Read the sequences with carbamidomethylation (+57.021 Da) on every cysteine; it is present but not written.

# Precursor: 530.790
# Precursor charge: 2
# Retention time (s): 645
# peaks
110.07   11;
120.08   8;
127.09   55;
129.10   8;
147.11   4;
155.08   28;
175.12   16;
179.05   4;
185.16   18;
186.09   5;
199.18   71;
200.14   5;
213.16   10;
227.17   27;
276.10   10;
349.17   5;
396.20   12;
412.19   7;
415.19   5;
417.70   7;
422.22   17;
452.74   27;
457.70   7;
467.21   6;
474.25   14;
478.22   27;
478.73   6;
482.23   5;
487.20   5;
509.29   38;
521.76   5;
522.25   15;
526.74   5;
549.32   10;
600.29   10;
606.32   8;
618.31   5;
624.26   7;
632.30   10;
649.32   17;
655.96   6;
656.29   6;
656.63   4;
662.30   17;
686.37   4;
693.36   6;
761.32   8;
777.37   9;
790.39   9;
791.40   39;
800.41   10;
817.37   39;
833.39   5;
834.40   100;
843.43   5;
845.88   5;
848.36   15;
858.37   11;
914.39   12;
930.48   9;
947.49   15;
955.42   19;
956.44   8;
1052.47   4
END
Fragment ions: y1 +R at 175.12; y4 +STD at 478.22; y5 +K[+43.0058] at 649.32; y7 +GQ at 834.40; y7^2+ at 417.70; y8 +L at 947.49; y8^2+ at 474.25; b2 +IL at 227.17; y5-NH3 at 632.30; y7-NH3 at 817.37; a2 at 199.18
Top candidate: ILGQK[+43.0058]STDR 0.85
Elemental formula: C43H77N15O16
Calculated monoisotopic mass: 1059.5673 Da
Intensity explained: 37%
Bond coverage: 5 of 8
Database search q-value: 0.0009
Measured neutral mass: 1059.565 Da

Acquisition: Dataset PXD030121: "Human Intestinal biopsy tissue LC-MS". Organism of origin: Homo sapiens. The sample: material: colon biopsy tissue; clinical group: severe ulcerative colitis; treatment: none (no infliximab history). Digestion was done with trypsin. Precursors were fragmented using HCD; instrument: Orbitrap Exploris 480.